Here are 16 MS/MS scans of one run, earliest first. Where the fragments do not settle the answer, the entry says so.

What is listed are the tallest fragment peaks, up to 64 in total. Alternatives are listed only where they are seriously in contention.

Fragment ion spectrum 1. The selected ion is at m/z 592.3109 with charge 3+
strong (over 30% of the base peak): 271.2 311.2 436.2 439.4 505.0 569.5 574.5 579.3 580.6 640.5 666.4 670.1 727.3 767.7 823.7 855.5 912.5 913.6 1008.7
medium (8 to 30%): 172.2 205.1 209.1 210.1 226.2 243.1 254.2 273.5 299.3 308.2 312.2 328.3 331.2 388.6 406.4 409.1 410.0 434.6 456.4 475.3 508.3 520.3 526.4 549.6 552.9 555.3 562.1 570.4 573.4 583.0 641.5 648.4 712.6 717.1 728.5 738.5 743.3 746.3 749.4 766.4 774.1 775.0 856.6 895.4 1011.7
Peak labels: -
Assignment: no confident match

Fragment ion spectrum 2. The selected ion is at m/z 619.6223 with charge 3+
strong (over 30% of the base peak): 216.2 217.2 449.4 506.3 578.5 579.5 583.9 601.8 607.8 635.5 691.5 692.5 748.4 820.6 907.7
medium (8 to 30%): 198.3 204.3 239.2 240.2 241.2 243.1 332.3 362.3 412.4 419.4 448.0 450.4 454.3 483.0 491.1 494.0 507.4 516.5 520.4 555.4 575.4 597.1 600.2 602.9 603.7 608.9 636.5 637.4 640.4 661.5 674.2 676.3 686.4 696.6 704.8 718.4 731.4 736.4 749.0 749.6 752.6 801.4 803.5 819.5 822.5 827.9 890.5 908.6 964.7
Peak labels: y3 +SQK = 362.3, y4 +S = 449.4, y5 +E = 578.5, y6 +L = 691.5, y7 +E = 820.6, y8 +S = 907.7, y8 2+ = 454.3, b6 = 822.5, b9 2+ +QSE = 583.9, b10 2+ +L = 640.4, b12 2+ +ES = 748.4, y7-NH3 = 803.5, b2-NH3 = 240.2, b5-NH3 = 718.4, y4 13C = 450.4, y5 13C = 579.5, y8 13C = 908.6
Assignment: QKYE[+57.0215]ESQSELESSQK, outside chance; or QKYEE[+57.0215]SQSELESSQK, outside chance; or QK[+57.0215]YEESQSELESSQK, outside chance; or [+57.0215]-QKYEESQSELESSQK, outside chance
The site of the modification is ambiguous.

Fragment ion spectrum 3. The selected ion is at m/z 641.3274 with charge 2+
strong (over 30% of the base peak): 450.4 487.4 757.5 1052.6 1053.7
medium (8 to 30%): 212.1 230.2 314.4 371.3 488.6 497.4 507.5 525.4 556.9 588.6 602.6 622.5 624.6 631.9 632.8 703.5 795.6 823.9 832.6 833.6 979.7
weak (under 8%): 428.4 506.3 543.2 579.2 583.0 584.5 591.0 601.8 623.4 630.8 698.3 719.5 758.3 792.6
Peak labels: -
Assignment: unidentified

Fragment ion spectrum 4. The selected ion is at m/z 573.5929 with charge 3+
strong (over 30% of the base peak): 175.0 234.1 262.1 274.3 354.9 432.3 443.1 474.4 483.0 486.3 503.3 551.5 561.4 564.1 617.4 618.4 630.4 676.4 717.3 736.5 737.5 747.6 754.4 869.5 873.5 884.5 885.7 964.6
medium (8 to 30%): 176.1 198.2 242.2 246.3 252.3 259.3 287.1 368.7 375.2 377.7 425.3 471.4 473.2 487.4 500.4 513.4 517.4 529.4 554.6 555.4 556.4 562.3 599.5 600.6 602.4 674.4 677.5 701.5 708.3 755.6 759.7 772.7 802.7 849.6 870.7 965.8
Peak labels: y1 +R = 175.0, y2 +A = 246.3, y3 +W = 432.3, y4 +E = 561.4, y5 +D = 676.4, y6 +A = 747.6, y12 2+ = 717.3, b2 +[+57.0215]-TQ = 287.1, b5 +SKP = 599.5, b9-H2O 2+ = 513.4, a2 = 259.3, y4 13C = 562.3, y5 13C = 677.5
Assignment: [+57.0215]-TQSKPEDEADEWAR, favoured

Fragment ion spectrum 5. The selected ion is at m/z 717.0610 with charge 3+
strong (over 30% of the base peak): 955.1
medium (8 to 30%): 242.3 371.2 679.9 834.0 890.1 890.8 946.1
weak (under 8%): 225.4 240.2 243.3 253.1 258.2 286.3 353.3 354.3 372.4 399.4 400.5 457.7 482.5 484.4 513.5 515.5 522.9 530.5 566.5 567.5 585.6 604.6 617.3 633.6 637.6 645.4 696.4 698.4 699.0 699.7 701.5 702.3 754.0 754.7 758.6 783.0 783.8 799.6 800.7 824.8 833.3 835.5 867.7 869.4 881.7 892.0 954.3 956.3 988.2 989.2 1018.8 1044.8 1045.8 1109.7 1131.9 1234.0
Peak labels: -
Assignment: no peptide assigned

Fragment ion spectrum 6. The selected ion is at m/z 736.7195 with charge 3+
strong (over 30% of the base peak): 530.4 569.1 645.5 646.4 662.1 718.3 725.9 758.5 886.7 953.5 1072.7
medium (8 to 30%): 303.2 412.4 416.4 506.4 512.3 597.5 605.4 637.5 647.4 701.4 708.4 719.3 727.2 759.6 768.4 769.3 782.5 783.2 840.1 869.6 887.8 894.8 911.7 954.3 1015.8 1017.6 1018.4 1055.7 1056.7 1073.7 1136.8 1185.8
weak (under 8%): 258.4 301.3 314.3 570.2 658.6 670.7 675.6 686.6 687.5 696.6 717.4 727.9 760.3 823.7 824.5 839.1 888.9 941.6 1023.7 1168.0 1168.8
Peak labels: y2 +QR = 303.2, y3 +L = 416.4, y4 +N = 530.4, y5 +D = 645.5, y6 +I = 758.5, y7 +Q = 886.7, y8 +E = 1015.8, y9 +G = 1072.7, y10 +L = 1185.8, b2 +[+57.0215]-KK = 314.3, b5 +HAD = 637.5, b7 +SV = 823.7, b7 2+ = 412.4, b8 +A = 894.8, b9 +E = 1023.7, b10 +L = 1136.8, b10 2+ = 569.1, b11 2+ +G = 597.5, b12 2+ +E = 662.1, b13 2+ +Q = 725.9, b14 2+ +I = 782.5, b15 2+ +D = 840.1, b17 2+ +NL = 953.5, b18 2+ +Q = 1017.6, y7-NH3 = 869.6, y10-NH3 = 1168.8, a6 = 696.6, b9 2+ or y4-H2O = 512.3, y5 13C = 646.4, y6 13C = 759.6, y7 13C = 887.8, y9 13C = 1073.7
Assignment: [+57.0215]-KKHADSVAELGEQIDNLQR, uncertain; or KK[+57.0215]HADSVAELGEQIDNLQR, outside chance; or K[+57.0215]KHADSVAELGEQIDNLQR, outside chance
The site of the modification is ambiguous.

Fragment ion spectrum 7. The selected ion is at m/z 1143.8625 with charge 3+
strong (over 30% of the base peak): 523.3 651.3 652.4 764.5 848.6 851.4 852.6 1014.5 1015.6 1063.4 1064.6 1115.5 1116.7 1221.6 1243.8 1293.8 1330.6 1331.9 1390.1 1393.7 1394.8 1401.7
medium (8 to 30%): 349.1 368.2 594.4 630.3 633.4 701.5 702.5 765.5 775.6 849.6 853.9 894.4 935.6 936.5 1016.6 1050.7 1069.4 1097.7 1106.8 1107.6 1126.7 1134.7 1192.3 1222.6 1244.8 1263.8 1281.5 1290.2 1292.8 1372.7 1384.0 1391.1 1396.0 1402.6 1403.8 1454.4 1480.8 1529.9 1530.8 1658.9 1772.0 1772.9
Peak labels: y3 +SSR = 349.1, y5 +SS = 523.3, y6 +A = 594.4, y7 +G = 651.3, y8 +L = 764.5, y9 +S = 851.4, y10 +Y = 1014.5, y11 +T = 1115.5, y12 +Q = 1243.8, y13 +S = 1330.6, y14 +A = 1401.7, y15 +Q = 1529.9, y20 2+ = 1069.4, b5 = 630.3, b6 +A = 701.5, b7 +F = 848.6, b8 +S = 935.6, b9 +Q = 1063.4, b10 +A = 1134.7, b11 +S = 1221.6, b12 +A = 1292.8, b13 +T = 1393.7, b14 +S = 1480.8, b16 +YQ = 1772.0, b25 2+ = 1390.1, y7-H2O = 633.4, y7 13C = 652.4, y8 13C = 765.5, b7 13C = 849.6, y9 13C = 852.6, y10 13C = 1015.6, y11 13C = 1116.7, b11 13C = 1222.6, y12 13C = 1244.8, b13 13C = 1394.8, y14 13C = 1402.6, y15 13C = 1530.8, b16 13C = 1772.9
Assignment: RQESEAFSQASATSYQQQASQTYSLGASSSSR at M+1, uncertain; or RQESEAFSQASATSYQQ[+0.9840]QASQTYSLGASSSSR, outside chance; or RQESEAFSQASATSYQ[+0.9840]QQASQTYSLGASSSSR, outside chance; or RQESEAFSQASATSYQQQ[+0.9840]ASQTYSLGASSSSR, outside chance
Source protein: Myomesin-1 (Myom1, Q62234)

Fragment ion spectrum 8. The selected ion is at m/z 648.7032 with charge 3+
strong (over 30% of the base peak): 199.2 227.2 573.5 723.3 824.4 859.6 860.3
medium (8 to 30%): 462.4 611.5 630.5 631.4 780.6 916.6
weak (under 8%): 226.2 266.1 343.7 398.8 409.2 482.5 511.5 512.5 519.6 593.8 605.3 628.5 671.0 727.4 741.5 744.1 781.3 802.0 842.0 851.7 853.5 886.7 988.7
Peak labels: y4 = 573.5, y7 +LAE = 886.7, y10 2+ +PYI = 630.5, y11 2+ +K[+57.0215] = 723.3, y12 2+ +D = 780.6, y13 2+ +S = 824.4, y14 2+ +A = 859.6, y15 3+ +L = 611.5, b2 +IL = 227.2, a2 = 199.2
Assignment: ILASDK[+57.0215]PYILAEELRR, outside chance

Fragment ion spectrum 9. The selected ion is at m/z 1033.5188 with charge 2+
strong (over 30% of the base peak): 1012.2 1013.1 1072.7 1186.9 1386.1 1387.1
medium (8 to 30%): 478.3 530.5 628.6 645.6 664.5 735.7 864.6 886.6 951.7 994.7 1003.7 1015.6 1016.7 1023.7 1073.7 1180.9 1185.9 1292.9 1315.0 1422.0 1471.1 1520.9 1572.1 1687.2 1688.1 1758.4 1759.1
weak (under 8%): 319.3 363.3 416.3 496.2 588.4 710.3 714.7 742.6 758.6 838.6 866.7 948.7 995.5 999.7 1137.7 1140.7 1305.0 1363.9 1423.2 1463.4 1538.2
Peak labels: y3 +LQR = 416.3, y4 +N = 530.5, y5 +D = 645.6, y6 +I = 758.6, y7 +Q = 886.6, y8 +E[+57.0215] = 1072.7, y11 +ELA = 1386.1, b10 = 994.7, b11 +E[+57.0215] = 1180.9, b13 +QI = 1422.0, y5-NH3 = 628.6, b3-H2O = 319.3, b7-NH3 = 664.5, b10 13C = 995.5, y8 13C = 1073.7
Assignment: KHADSAAELAE[+57.0215]QIDNLQR, outside chance

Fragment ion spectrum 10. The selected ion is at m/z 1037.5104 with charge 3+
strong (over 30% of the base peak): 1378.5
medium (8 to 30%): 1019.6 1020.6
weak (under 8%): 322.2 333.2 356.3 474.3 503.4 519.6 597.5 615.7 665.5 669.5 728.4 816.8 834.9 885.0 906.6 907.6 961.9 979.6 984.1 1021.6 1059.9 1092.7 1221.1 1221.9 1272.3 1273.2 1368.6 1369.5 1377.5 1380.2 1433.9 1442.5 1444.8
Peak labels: y3 +TGR = 333.2, y9 = 906.6, y19 2+ = 984.1, y27 3+ = 961.9, b3 +NLQ = 356.3, b6 +PDT = 669.5, b26-H2O 2+ = 1380.2, y9 13C = 907.6
Assignment: NLQPDTPYTITVVPVYTEGDGGRTSDTGR at M+1, outside chance

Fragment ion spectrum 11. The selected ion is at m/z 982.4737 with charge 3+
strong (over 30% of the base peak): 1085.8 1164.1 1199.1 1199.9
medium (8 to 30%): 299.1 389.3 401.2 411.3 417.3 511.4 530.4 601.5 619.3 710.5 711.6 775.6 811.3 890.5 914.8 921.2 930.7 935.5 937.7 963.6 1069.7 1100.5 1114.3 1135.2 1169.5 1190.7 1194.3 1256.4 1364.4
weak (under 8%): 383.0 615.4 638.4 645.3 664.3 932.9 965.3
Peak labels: y3 +IEK = 389.3, y6 +GTY = 710.5, y9 +MQ[+0.9840]V = 1069.7, y17 2+ = 914.8, y20 2+ +DDL = 1085.8, y22 2+ +GV = 1164.1, y23 2+ +A = 1199.9, y24 2+ +I = 1256.4, y26 2+ +SE = 1364.4, b6 = 619.3, b8 +GV = 775.6, b9 +D = 890.5, y23-H2O 2+ = 1190.7, b4-H2O = 417.3, b5-H2O = 530.4, b6-H2O = 601.5
Assignment: FASEIAGVDDLGTTGRGNDMQ[+0.9840]VGTYIEK, outside chance; or FASEIAGVDDLGTTGRGN[+0.9840]DMQVGTYIEK, outside chance; or FASEIAGVDDLGTTGRGNDMQVGTYIEK at M+1, outside chance

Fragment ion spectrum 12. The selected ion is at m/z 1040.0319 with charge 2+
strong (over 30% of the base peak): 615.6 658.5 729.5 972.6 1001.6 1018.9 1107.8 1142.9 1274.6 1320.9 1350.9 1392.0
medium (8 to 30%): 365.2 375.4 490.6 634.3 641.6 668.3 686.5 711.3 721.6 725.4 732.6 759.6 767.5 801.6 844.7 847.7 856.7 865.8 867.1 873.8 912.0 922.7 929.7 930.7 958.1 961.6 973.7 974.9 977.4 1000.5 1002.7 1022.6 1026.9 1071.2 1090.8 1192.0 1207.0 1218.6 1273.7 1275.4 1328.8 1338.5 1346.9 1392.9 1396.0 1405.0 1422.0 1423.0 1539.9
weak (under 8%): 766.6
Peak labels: y3 +K[+43.0058]GK = 375.4, y4 +D = 490.6, y6 +PA = 658.5, y7 +A = 729.5, y8 +D = 844.7, y10 +GA = 972.6, y12 +YA = 1207.0, y13 +N = 1320.9, y14 +A = 1392.0, b7 = 759.6, b8 +N = 873.8, b10 +YA = 1107.8, b13 +GAD = 1350.9, b14 +A = 1422.0, y6-NH3 = 641.6, b8-NH3 = 856.7, b9-H2O = 1018.9, b10-NH3 = 1090.8, b14-NH3 = 1405.0, y10 13C = 973.7, y14 13C = 1392.9
Assignment: LLSNLFANYAGADAPADK[+43.0058]GK, outside chance

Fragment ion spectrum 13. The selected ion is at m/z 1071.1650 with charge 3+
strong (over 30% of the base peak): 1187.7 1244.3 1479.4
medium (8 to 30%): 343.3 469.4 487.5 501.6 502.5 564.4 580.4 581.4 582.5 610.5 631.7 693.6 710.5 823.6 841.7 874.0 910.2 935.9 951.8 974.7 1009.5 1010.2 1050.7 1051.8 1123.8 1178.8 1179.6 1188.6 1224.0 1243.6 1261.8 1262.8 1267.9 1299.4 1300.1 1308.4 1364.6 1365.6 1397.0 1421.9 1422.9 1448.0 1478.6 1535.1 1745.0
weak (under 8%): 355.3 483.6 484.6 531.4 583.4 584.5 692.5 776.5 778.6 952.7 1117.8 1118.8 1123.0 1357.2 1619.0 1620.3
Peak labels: y8 = 1009.5, b17 2+ = 1051.8
Assignment: QTELQSQLDKC[+57.0215]HEEMMITAEKYNQEK, outside chance

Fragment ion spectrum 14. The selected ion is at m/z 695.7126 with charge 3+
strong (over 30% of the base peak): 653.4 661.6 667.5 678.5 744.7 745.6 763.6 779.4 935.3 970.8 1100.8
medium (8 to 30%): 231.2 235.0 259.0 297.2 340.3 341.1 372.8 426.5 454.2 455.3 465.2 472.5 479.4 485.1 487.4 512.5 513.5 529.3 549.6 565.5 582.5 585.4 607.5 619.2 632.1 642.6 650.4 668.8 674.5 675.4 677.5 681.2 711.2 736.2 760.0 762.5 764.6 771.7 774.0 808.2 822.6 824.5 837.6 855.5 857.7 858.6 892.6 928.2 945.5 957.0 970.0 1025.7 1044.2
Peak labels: y5 = 607.5, y6 +H = 744.7, y7 +L = 857.7, y15 2+ = 928.2, b2 +TE = 231.2, b4 +KL = 472.5, b6 +LE[+57.0215] = 771.7, y9 or b9 = 1100.8, y6 13C = 745.6, y7 13C = 858.6
Assignment: TEKLLE[+57.0215]TIDQLHLEFAK, uncertain; or TEK[+57.0215]LLETIDQLHLEFAK, outside chance
The site of the modification is ambiguous.

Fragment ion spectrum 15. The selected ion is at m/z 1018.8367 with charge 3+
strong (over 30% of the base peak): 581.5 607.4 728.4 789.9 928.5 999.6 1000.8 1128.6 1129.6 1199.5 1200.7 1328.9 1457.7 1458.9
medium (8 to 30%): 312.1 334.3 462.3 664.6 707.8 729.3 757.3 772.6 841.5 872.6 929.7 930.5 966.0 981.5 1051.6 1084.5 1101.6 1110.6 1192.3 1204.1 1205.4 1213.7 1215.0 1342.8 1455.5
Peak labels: y4 = 462.3, y6 +EH = 728.4, y7 +L = 841.5, y8 +S = 928.5, y9 +A = 999.6, y10 +E = 1128.6, y11 +A = 1199.5, y13 +EE = 1457.7, y24 2+ = 1342.8, b10 = 1213.7, b10 2+ = 607.4, y9-H2O = 981.5, y10-H2O = 1110.6, y9 13C = 1000.8, y10 13C = 1129.6, y13 13C = 1458.9
Assignment: KQIEQEKSELQAALEEAEASLEHEEGK at M+1, favoured

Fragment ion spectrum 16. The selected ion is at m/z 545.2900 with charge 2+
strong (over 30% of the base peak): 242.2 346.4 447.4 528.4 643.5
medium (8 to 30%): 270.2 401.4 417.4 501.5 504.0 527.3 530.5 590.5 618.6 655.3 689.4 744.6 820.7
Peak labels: y4 = 346.4, y5 +T = 447.4, y7 +EL = 689.4, y8 +M = 820.7, b2 +[+43.0058]-LI = 270.2, b3 +M = 401.4, b4 +E = 530.5, b5 +L = 643.5, b6 +T = 744.6, a2 = 242.2
Assignment: [+43.0058]-LIMELTGGGR, probable
Chemical formula: C45H80N14O15S | Theoretical neutral mass: 1088.5648 Da | Precursor mass error: +0.6 ppm | Bonds covered: 5 of 9 | Source protein: Myozenin-1 (Myoz1, Q9JK37)

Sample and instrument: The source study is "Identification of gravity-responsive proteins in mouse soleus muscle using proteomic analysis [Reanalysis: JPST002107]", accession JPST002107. Origin (species): Mus musculus. enzyme=trypsin. Acquisition: CID on LTQ Orbitrap Elite. Fragment masses are of low resolution, good to about 0.5 m/z.